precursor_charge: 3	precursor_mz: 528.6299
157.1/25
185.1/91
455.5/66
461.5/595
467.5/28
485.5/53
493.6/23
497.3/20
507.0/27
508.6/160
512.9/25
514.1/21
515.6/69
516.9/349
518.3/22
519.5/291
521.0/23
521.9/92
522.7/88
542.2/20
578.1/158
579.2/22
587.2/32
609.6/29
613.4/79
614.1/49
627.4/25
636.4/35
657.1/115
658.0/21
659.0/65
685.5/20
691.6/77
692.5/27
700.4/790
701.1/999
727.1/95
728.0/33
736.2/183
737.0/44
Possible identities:
- LASSAAASAVKPNTPAK - 0.99
Elemental formula: C68H118N20O23
Monoisotopic mass: 1582.8679 Da
Error: +0.0 ppm
Bonds covered: 7 of 16
Protein match: NTF2 domain-containing protein (CHLRE_02g092400v5, A0A2K3E1D1)
Protein positions: 278-294
Organism: Chlamydomonas reinhardtii
Stretches of unproven order: S8-K11, P12-K17
Explained peaks:
627.4	y6
507.0	y10 2+
578.1	y12 2+
613.4	y13 2+
657.1	y14 2+
700.4	y15 2+
736.2	y16 2+
185.1	b2
727.1	y16-H2O 2+
157.1	a2

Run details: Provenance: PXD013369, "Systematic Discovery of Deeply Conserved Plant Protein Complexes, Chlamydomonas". The sample was taken from Chlamydomonas reinhardtii. The sample: run type: fraction series; strain: UTEX 2337 (cell wall-less); material: whole cells; extract: nuclear extract (CelLytic PN kit); method: size exclusion fractionation (BioSep-SEC-s4000), Orbitrap Fusion; fraction: 27. Protease used: trypsin. The fragment scans are low resolution (about ±0.5 m/z).